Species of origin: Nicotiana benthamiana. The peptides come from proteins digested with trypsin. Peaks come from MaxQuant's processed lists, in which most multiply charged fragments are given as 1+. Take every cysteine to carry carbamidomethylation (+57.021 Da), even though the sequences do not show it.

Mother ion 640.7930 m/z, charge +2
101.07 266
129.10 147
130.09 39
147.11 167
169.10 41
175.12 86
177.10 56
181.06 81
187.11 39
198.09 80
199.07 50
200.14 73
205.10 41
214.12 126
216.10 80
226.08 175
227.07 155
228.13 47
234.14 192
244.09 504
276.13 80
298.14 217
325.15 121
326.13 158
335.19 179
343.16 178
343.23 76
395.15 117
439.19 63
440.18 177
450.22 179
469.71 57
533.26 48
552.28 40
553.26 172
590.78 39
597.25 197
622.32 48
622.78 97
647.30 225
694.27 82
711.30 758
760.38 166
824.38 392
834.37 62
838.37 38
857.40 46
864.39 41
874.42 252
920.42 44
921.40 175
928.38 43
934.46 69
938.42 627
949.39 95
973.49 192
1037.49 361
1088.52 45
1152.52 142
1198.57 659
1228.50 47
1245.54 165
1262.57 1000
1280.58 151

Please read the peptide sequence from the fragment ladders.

Precursor at m/z 640.7930 and 2+, hence neutral mass 1279.571 Da.

y ladder, starting at 19.018 for water plus a proton, read from the C-terminus:
y1 147.11: +128.09 = K
y2 234.14: +87.03 = S
y3 335.19: +101.05 = T
y4 450.22: +115.03 = D
y5 597.25: +147.03 = M(+15.99)
y6 711.30: +114.05 = N
y7 824.38: +113.08 = L/I
y8 938.42: +114.04 = N
y9 1037.49: +99.07 = V
y10 1152.52: +115.03 = D
From the final y ion to the whole peptide (MH+): 128.06 = Q

For the b series, read from the N-terminus and start from a proton (1.007):
b2 244.09: +243.08 = tentatively D + Q, or E + N, or G + W, order unknown
b3 343.16: +99.07 = V

Record: peptide QDVNLNM[Oxidation]DTSK, matched; mass 1279.571 Da, calculated. Note that the steps do not separate L from I.

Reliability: 99%
Assignments:
ion	m/z
a1	101.07
y1-H2O	129.10
y1-NH3	130.09
y1	147.11
int. NL-CO	200.14
int. VN	214.12
a2	216.10
b2-H2O	226.08
b2-NH3	227.07
int. NL	228.13
y2	234.14
b2	244.09
b3-H2O	325.15
b3-NH3	326.13
y3	335.19
b3	343.16
b4-H2O	439.19
b4-NH3	440.18
y4	450.22
y8^2+	469.71
y5-CH4SO	533.26
b5-H2O	552.28
b5-NH3	553.26
y5	597.25
y6-CH4SO	647.30
y6-NH3	694.27
y6	711.30
y7-CH4SO	760.38
y7	824.38
y8-CH4SO	874.42
y8-H2O	920.42
y8-NH3	921.40
b8-H2O	928.38
y8	938.42
y9-CH4SO	973.49
y9	1037.49
y10-CH4SO	1088.52
y10	1152.52
p	1280.58